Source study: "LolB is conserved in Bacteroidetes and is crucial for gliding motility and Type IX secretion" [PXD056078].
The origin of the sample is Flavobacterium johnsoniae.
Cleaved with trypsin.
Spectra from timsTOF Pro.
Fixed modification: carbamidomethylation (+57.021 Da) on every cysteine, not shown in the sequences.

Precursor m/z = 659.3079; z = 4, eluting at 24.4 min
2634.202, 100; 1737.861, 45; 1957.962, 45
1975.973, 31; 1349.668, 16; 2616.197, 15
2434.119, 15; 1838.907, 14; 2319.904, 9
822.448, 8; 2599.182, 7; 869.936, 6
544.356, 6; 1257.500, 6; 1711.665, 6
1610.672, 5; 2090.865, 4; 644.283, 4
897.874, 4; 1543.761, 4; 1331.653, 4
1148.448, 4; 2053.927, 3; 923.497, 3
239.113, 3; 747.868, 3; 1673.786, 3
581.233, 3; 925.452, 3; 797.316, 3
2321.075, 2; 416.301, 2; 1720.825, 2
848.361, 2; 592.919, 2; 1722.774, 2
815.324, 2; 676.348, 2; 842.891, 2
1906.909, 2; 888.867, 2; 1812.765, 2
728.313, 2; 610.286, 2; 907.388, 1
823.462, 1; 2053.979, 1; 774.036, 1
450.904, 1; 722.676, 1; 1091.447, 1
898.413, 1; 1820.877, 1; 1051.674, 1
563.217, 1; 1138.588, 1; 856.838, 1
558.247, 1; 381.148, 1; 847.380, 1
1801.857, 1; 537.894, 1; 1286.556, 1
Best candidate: AENHEFSFEGHPNNTTYDQLKR
Chance of being right: 0.99
Mods: none | Elemental formula: C114H164N34O39 | Calculated mass: 2633.1895 Da | Share of listed intensity explained: 45% | Backbone bonds with an ion: 14 of 21
Peak labels: 416.301 y3, 544.356 y4, 563.217 b5-H2O, 581.233 b5, 728.313 b6, 774.036 y19+++, 797.316 b7-H2O, 815.324 b7, 822.448 y6, 897.874 b16-H2O++, 923.497 y7, 1091.447 b9, 1138.588 y9, 1148.448 b10, 1331.653 y11-H2O, 1349.668 y11, 1543.761 y13, 1610.672 b14, 1801.857 y15-H2O, 1812.765 b16, 1906.909 y16, 2053.979 y17, 2090.865 b18, 2434.119 y20, 2634.202 parent